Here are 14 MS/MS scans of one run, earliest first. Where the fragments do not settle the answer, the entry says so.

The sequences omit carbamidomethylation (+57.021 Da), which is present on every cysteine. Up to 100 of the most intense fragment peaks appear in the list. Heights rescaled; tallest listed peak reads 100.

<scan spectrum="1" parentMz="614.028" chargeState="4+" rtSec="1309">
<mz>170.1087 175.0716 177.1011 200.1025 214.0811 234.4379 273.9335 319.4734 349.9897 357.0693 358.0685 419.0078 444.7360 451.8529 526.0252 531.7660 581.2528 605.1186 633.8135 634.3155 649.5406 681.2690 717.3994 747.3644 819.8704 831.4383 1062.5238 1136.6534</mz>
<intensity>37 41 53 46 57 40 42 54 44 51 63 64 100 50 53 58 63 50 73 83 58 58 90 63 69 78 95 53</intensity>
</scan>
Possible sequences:
1. SSGSMSGGFGSSRGFSSGGGGGGGSVRK as its M+2 isotope 60%
2. another sequence or form 40%
Measured neutral mass: 2452.083 Da (M+2 peak)
Peak annotations: y8 at 717.3994, y10 +GG at 831.4383, y11^2+ +G at 444.7360, y13 +SS at 1062.5238, y13^2+ at 531.7660, y15^2+ +GF at 633.8135, b2 +SS at 175.0716, b3-H2O at 214.0811, y15^2+ M+1 at 634.3155

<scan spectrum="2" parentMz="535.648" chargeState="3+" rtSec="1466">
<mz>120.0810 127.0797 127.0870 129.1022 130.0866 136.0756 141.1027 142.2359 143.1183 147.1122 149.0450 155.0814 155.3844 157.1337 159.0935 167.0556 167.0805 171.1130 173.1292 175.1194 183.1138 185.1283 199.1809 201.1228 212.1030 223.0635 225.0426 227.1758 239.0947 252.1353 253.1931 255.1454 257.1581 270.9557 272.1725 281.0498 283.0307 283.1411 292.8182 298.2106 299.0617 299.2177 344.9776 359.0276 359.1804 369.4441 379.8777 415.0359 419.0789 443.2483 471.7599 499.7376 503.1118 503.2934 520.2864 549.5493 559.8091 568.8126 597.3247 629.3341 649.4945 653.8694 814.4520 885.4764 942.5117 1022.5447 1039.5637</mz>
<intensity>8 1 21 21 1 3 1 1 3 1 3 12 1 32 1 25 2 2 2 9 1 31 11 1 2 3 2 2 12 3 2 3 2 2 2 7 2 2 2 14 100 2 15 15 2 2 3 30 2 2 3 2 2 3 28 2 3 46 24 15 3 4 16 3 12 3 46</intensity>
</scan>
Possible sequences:
1. AILLGPPGAGKGTQAPR as its M+1 isotope 99%
PTMs: none; Elemental formula: C71H122N22O20; Backbone bonds with an ion: 11 of 16; Measured neutral mass: 1603.922 Da (M+1 peak)
Peak annotations: y1 +R at 175.1194, y2 +P at 272.1725, y6 at 629.3341, y8 +GK at 814.4520, y9^2+ +A at 443.2483, y10 +G at 942.5117, y10^2+ at 471.7599, y11 +P at 1039.5637, y11^2+ at 520.2864, y12^2+ +P at 568.8126, y13^2+ +G at 597.3247, y14^2+ +L at 653.8694, b2 +AI at 185.1283, b3 +L at 298.2106, y2-NH3 at 255.1454, y11-NH3 at 1022.5447, y12-H2O^2+ at 559.8091, a2 at 157.1337, internal GP-CO at 127.0870, internal LG-CO at 143.1183, internal GP at 155.0814, internal LG at 171.1130, internal IL-CO at 199.1809, internal IL at 227.1758, internal GPP at 252.1353, internal PGAG at 283.1411

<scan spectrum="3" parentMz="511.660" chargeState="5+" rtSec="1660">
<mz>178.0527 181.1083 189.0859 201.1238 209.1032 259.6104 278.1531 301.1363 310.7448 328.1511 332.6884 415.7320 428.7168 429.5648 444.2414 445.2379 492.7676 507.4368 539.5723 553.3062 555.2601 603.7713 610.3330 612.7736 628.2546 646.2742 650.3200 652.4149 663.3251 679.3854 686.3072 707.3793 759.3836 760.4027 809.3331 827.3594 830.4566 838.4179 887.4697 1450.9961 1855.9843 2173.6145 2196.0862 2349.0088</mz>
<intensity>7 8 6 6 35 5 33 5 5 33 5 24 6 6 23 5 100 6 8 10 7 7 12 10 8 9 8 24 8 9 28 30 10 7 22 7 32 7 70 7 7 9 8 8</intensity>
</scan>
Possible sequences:
1. HAHGDQYKATDFVVPGPGRLEMK as its M+1 isotope 99%
PTMs: none; Elemental formula: C113H173N33O33S; Backbone bonds with an ion: 11 of 22; Measured neutral mass: 2553.264 Da (M+1 peak)
Peak annotations: y2 +MK at 278.1531, y7 at 830.4566, y7^2+ at 415.7320, y8 +G at 887.4697, y8^2+ at 444.2414, y9^2+ +P at 492.7676, b2 +HA at 209.1032, b5^2+ +HGD at 259.6104, b6 +Q at 646.2742, b7 +Y at 809.3331, b10^2+ +KAT at 555.2601, b11^2+ +D at 612.7736, b12^2+ +F at 686.3072, b21^3+ at 759.3836, b3-H2O at 328.1511, b6-H2O at 628.2546, b11-H2O^2+ at 603.7713, a2 at 181.1083, internal PGRLE at 553.3062

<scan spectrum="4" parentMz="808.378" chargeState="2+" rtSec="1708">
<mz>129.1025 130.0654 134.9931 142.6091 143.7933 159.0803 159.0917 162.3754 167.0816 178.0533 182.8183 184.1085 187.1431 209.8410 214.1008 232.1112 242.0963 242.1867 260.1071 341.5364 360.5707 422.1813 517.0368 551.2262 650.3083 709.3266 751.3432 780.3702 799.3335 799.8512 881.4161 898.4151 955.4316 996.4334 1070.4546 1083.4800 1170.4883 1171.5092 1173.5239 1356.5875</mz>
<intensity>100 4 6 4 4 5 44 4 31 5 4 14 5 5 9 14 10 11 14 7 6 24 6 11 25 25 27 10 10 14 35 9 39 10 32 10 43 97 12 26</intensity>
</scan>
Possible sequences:
1. SDLKTDGFSIESCR as its M+1 isotope 99%
PTMs: only the fixed ones; Elemental formula: C66H107N19O26S; Backbone bonds with an ion: 8 of 13; Measured neutral mass: 1614.741 Da (M+1 peak)
Peak annotations: y3 +SCR at 422.1813, y4 +E at 551.2262, y6 +SI at 751.3432, y7 +F at 898.4151, y8 +G at 955.4316, y9 +D at 1070.4546, y10 +T at 1171.5092, y11^2+ +K at 650.3083

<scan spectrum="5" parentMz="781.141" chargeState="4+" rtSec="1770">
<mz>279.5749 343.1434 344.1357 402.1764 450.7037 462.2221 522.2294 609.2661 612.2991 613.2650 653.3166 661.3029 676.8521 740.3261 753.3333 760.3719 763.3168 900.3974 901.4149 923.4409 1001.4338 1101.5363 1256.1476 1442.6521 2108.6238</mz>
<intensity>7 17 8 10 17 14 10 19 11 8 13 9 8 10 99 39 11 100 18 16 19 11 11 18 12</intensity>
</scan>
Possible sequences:
1. ALSDHHVYLEGTLLKPNMVTPGHSCSQK as its M+2 isotope 90%
PTMs: only the fixed ones; Elemental formula: C135H215N39O42S2; Backbone bonds with an ion: 8 of 27; Source protein: Fructose-bisphosphate aldolase (ALDOA, C0H9I1); Measured neutral mass: 3120.535 Da (M+2 peak)
Peak annotations: y4 at 522.2294, y5 +S at 609.2661, y7^2+ +GH at 402.1764, y8 +P at 900.3974, y8^2+ at 450.7037, y13 at 1442.6521, b6 at 661.3029, b7 +V at 760.3719, b8 +Y at 923.4409, b8^2+ at 462.2221, b23^2+ at 1256.1476, b12-H2O^2+ at 653.3166, internal PNM at 343.1434

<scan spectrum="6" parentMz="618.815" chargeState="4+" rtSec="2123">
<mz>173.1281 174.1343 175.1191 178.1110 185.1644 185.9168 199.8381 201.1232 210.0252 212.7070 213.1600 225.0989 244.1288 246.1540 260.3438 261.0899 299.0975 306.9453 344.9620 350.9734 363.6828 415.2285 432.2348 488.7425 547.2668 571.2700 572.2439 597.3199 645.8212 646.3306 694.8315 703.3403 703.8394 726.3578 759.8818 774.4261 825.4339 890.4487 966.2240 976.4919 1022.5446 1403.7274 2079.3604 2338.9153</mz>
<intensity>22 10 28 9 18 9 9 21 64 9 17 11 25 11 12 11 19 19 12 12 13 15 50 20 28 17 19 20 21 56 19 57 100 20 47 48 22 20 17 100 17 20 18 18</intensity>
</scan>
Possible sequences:
1. KSHLMEVQLN(+0.98)GGSISDKVDWAR as its M+1 isotope 90%
PTMs: deamidation on N10; Elemental formula: C106H171N31O35S; Backbone bonds with an ion: 13 of 21; Measured neutral mass: 2471.231 Da (M+1 peak)
Peak annotations: y1 +R at 175.1191, y2 +A at 246.1540, y3 +W at 432.2348, y4 +D at 547.2668, y5 +V at 646.3306, y6 +K at 774.4261, y8 +SD at 976.4919, y8^2+ at 488.7425, y12^2+ at 645.8212, y13^2+ +N(+0.98) at 703.3403, y14^2+ +L at 759.8818, b5 at 597.3199, b6 +E at 726.3578, b6^2+ at 363.6828, b7 +V at 825.4339, y13-NH3^2+ at 694.8315, internal SI-CO at 173.1281, internal SI at 201.1232, internal SH at 225.0989, internal DK at 244.1288, internal ME at 261.0899, y13^2+ M+1 at 703.8394

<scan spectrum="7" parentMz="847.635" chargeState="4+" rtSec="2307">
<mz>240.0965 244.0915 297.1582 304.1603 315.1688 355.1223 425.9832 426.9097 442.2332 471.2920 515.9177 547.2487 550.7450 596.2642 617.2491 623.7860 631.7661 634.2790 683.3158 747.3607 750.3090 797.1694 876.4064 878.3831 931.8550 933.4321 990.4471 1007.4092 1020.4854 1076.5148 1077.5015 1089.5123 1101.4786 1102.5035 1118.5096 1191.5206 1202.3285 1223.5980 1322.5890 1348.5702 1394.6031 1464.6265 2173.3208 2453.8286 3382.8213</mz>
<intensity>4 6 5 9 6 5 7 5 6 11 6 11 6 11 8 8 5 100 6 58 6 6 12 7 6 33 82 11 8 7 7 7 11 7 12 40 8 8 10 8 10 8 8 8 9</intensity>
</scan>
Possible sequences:
1. LAEQAERYDDMAASMKEVTEQGGELSNEER as its M+1 isotope 90%
PTMs: none; Elemental formula: C137H220N40O56S2; Backbone bonds with an ion: 13 of 29; Measured neutral mass: 3386.511 Da (M+1 peak)
Peak annotations: y2 +ER at 304.1603, y4 +NE at 547.2487, y5 +S at 634.2790, y6 +L at 747.3607, y7 +E at 876.4064, y8 +G at 933.4321, y9 +G at 990.4471, y10 +Q at 1118.5096, b4 at 442.2332, b9 at 1076.5148, b10 +D at 1191.5206, b10^2+ at 596.2642, b11 +M at 1322.5890, b13 +AA at 1464.6265, y5-NH3 at 617.2491, y10-NH3 at 1101.4786, y10-H2O^2+ at 550.7450, y20-H2O^2+ at 1089.5123, internal NE at 244.0915, internal LSN-H2O at 297.1582, internal LSN at 315.1688

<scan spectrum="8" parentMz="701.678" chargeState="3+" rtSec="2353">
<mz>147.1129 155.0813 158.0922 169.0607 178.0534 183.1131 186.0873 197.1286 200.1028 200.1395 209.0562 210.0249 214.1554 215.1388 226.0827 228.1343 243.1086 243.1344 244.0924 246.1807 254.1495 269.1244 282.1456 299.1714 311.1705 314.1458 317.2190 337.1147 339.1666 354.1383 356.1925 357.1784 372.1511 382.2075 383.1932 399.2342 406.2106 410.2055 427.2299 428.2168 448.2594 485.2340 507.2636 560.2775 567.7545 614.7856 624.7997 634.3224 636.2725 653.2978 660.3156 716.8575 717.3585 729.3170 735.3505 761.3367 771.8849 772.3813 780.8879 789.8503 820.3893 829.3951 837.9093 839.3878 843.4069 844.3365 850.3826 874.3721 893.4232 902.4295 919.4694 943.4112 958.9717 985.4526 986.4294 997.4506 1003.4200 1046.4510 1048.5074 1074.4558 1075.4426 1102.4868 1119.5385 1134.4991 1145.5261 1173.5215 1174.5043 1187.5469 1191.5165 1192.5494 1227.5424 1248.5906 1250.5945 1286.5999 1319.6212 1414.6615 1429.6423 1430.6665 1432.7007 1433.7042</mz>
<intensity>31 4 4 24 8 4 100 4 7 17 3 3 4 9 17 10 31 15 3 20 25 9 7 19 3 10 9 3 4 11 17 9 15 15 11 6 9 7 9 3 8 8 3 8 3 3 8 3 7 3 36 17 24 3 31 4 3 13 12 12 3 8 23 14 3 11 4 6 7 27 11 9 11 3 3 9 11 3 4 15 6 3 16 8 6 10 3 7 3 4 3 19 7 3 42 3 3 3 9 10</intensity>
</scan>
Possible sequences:
1. ANLENQIAEAEERGEMAVK as its M+1 isotope 99%
PTMs: none; Elemental formula: C86H144N26O33S; Backbone bonds with an ion: 15 of 18; Measured neutral mass: 2102.012 Da (M+1 peak)
Peak annotations: y1 +K at 147.1129, y2 +V at 246.1807, y3 +A at 317.2190, y4 +M at 448.2594, y6 +GE at 634.3224, y8 +ER at 919.4694, y9 +E at 1048.5074, y10 +A at 1119.5385, y10^2+ at 560.2775, y11 +E at 1248.5906, y11^2+ at 624.7997, y12 +A at 1319.6212, y12^2+ at 660.3156, y13 +I at 1432.7007, y13^2+ at 716.8575, y14^2+ +Q at 780.8879, y15^2+ +N at 837.9093, y16^2+ +E at 902.4295, y17^2+ +L at 958.9717, b2 +AN at 186.0873, b3 +L at 299.1714, b4 +E at 428.2168, y14-H2O^2+ at 771.8849, y14-NH3^2+ at 772.3813, y15-NH3^2+ at 829.3951, b2-NH3 at 169.0607, b3-NH3 at 282.1456, b4-H2O at 410.2055, a2 at 158.0922, internal NL-CO at 200.1395, internal LE-CO at 215.1388, internal EN-H2O at 226.0827, internal NL at 228.1343, internal NQ at 243.1086, internal LE at 243.1344, internal EN at 244.0924, internal NLE-H2O at 339.1666, internal ENQ-H2O at 354.1383, internal NQI at 356.1925, internal NLE at 357.1784, internal ENQ at 372.1511, internal NQIA at 427.2299, internal LENQ at 485.2340, y13^2+ M+1 at 717.3585, y13 M+1 at 1433.7042

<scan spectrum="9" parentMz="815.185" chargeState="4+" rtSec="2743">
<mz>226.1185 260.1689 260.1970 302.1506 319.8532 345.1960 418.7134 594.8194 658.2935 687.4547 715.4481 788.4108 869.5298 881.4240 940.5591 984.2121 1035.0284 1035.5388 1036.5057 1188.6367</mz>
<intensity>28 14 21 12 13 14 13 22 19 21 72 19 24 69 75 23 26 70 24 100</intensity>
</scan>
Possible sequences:
1. KGVLFAVPGAFTPGCSKTHLPGFVEQAAELK as its M+1 isotope 60%
2. another sequence or form 40%
Measured neutral mass: 3256.711 Da (M+1 peak)
Peak annotations: y2 +LK at 260.1970, y7 at 788.4108, y11 at 1188.6367, y11^2+ at 594.8194, y19^2+ at 1035.0284, b7 at 715.4481, b9 +PG at 869.5298, b10 +A at 940.5591, a7 at 687.4547, internal PGA at 226.1185, internal PGF at 302.1506, y19^2+ M+1 at 1035.5388

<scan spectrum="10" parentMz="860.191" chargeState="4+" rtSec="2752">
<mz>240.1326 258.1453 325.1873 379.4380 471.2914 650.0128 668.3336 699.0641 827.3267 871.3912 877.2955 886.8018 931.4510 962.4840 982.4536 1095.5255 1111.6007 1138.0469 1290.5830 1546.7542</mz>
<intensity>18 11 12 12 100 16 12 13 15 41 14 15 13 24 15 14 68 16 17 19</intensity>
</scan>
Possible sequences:
1. GISVTAYSPLGSPDRPWAKPEDPSLLDDPNIK as its M+2 isotope 60%
2. another sequence or form 40%
Measured neutral mass: 3436.735 Da (M+2 peak)
Peak annotations: y4 at 471.2914, y10 at 1111.6007, b3 +GIS at 258.1453, b3-H2O at 240.1326, internal PNI at 325.1873

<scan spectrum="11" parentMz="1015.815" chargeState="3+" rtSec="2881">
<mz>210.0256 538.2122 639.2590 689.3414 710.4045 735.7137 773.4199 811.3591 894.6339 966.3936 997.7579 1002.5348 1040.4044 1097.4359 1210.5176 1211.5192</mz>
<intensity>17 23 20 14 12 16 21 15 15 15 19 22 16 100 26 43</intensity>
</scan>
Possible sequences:
1. SLMDKVVEVTNSGCVTIIGGGDTATCCAK as its M+2 isotope 90%
PTMs: only the fixed ones; Elemental formula: C123H211N35O46S4; Backbone bonds with an ion: 6 of 28; Source protein: Phosphoglycerate kinase (PGK, B5X0U6); Measured neutral mass: 3044.423 Da (M+2 peak)
Peak annotations: y4 at 538.2122, y5 +T at 639.2590, y10 at 1040.4044, y11 +G at 1097.4359, y12 +I at 1210.5176, b7 at 773.4199, y12 M+1 at 1211.5192

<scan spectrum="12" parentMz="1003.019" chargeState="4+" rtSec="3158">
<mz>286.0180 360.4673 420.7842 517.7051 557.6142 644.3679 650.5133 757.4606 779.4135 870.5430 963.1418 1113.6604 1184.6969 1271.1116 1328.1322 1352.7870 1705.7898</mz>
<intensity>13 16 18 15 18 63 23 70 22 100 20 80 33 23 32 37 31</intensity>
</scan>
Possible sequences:
1. SLLGKDVHFLKDCVGPDVEQACADPAAGSVILLENLR as its M+2 isotope 60%
2. another sequence or form 40%
Measured neutral mass: 4008.047 Da (M+2 peak)
Peak annotations: y5 at 644.3679, y6 +L at 757.4606, y7 +I at 870.5430, y10 +GSV at 1113.6604, y11 +A at 1184.6969, y13 +PA at 1352.7870, b24^2+ at 1328.1322

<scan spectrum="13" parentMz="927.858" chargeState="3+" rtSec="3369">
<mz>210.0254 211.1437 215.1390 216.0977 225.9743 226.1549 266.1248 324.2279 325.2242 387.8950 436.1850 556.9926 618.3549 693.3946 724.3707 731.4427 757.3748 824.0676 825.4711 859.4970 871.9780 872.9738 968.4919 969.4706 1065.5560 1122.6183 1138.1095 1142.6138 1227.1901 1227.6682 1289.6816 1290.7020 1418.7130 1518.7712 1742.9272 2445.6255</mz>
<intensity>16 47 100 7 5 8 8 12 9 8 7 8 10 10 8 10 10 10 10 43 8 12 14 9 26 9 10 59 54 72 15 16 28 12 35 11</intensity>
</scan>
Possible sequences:
1. TIIPLISQATPKVEFPADQLSALTAR as its M+1 isotope 90%
PTMs: none; Elemental formula: C126H210N32O38; Backbone bonds with an ion: 10 of 25; Measured neutral mass: 2780.552 Da (M+1 peak)
Peak annotations: y6 at 618.3549, y7 +L at 731.4427, y8 +Q at 859.4970, y11 +PAD at 1142.6138, y12 +F at 1289.6816, y13 +E at 1418.7130, y16 +PKV at 1742.9272, y16^2+ at 871.9780, y20^2+ at 1065.5560, y23^2+ +PLI at 1227.1901, b2 +TI at 215.1390, internal IP at 211.1437, internal SQ at 216.0977, internal PK at 226.1549, internal IIP at 324.2279, internal PKV at 325.2242

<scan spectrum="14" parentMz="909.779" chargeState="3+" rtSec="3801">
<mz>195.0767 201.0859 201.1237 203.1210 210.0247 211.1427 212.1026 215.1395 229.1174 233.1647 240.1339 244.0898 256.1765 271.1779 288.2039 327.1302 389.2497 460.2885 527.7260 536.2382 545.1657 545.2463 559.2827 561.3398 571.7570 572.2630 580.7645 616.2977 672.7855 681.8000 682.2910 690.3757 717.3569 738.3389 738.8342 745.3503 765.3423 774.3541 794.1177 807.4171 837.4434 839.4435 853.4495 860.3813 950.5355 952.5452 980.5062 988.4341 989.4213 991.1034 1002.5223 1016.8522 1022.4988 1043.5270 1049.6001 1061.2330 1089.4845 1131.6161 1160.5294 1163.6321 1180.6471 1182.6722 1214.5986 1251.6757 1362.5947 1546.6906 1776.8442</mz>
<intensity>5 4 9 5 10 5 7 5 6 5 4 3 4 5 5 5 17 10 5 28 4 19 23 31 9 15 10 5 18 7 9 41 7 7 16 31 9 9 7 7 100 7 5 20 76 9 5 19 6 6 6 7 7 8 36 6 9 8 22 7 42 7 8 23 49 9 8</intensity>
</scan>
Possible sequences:
1. RVSTDGEDQTASDLAMVLFETATLR as its M+1 isotope 99%
PTMs: none; Elemental formula: C114H188N32O43S; Backbone bonds with an ion: 19 of 24; Source protein: Endoplasmin (LOC106561706, A0A1S3KS25); Measured neutral mass: 2726.315 Da (M+1 peak)
Peak annotations: y2 +LR at 288.2039, y3 +T at 389.2497, y4 +A at 460.2885, y5 +T at 561.3398, y6 +E at 690.3757, y7 +F at 837.4434, y8 +L at 950.5355, y9 +V at 1049.6001, y10 +M at 1180.6471, y11 +A at 1251.6757, b2 +RV at 256.1765, b5 +STD at 559.2827, b6 +G at 616.2977, b7 +E at 745.3503, b8 +D at 860.3813, b9 +Q at 988.4341, b10 +T at 1089.4845, b10^2+ at 545.2463, b11 +A at 1160.5294, b11^2+ at 580.7645, b13 +SD at 1362.5947, b13^2+ at 681.8000, b14^2+ +L at 738.3389, b15 +A at 1546.6906, y2-NH3 at 271.1779, y10-NH3 at 1163.6321, b10-H2O^2+ at 536.2382, b11-H2O^2+ at 571.7570, b13-H2O^2+ at 672.7855, b15-NH3^2+ at 765.3423, a7 at 717.3569, internal DL-CO at 201.1237, internal TL at 215.1395, internal DL at 229.1174, b11-H2O^2+ M+1 at 572.2630, b14^2+ M+1 at 738.8342

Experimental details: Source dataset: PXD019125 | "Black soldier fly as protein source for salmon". Organism: Salmo salar. Sample details: material: skin mucus; time: 7 weeks of feeding. The digestion used trypsin. The instrument in this experiment was Q Exactive; ions were fragmented by HCD.